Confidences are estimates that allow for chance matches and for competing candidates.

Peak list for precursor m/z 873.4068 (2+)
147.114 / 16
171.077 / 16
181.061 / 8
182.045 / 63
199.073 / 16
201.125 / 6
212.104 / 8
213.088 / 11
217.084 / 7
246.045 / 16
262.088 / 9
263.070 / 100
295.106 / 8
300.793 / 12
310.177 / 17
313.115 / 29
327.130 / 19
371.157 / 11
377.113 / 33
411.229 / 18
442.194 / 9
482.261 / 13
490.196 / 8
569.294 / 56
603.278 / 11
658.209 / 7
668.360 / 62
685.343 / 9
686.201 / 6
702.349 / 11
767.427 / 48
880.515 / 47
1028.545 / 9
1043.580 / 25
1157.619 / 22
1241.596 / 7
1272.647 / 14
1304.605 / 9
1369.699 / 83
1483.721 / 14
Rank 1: DM(ox)NPDNYLVVSATYK
Match confidence: very high
Modified residues: oxidation on M2
Molecular formula: C76H116N18O27S
Calculated mass: 1744.7978 Da
Mass error: +0.7 ppm
Explained intensity: 76%
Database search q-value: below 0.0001
Species: Rattus norvegicus
Observed mass: 1744.799 Da
Explained peaks: y1 at 147.114 | b2-CH4SO at 199.073 | internal NP at 212.104 | internal PD at 213.088 | internal M(ox)N at 262.088 | b2 at 263.070 | y2 at 310.177 | b3-CH4SO at 313.115 | internal NPD at 327.130 | b3 at 377.113 | y3 at 411.229 | y4 at 482.261 | internal PDNY at 490.196 | y5 at 569.294 | internal PDNYL at 603.278 | y6 at 668.360 | b6-NH3 at 686.201 | internal PDNYLV at 702.349 | y7 at 767.427 | y8 at 880.515 | y9 at 1043.580 | y10 at 1157.619 | y11 at 1272.647 | y12 at 1369.699

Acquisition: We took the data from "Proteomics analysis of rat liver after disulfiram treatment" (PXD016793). Sample organism: Rattus norvegicus. Conditions of this sample: strain: Sprague-Dawley; material: liver; treatment: none (standard diet alone); dose: 0 mg/kg body weight; medium: standard diet; time: 12 weeks. The protease used was trypsin. Fragment spectra were generated by HCD and measured on Q Exactive.